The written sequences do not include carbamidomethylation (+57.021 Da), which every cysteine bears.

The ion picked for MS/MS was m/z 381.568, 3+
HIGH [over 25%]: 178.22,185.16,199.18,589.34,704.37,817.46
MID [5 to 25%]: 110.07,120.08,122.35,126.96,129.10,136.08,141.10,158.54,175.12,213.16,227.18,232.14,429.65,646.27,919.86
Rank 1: LLVLDATK[GG]R, 0.99
Molecular formula: C50H91N15O15 | Explained intensity: 54% | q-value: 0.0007 | Neutral mass: 1141.682 Da
Marked peaks: 185.16: internal-LV-28; 199.18: a_2; 704.37: y_5; 589.34: y_4; 817.46: y_6; 175.12: y_1; 227.18: b_2; 213.16: internal-LV

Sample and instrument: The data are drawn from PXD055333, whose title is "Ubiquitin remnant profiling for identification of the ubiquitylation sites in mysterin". This sample is of Homo sapiens origin. Sample conditions: strain: HEK293T; material: cells; genotype: mysterin ATPase mutant (K2426A/K2775A) overexpression; extract: K-ε-GG ubiquitin remnant peptide enrichment. Proteins were proteolysed with trypsin. MS/MS on Orbitrap Fusion Lumos, fragmentation by HCD.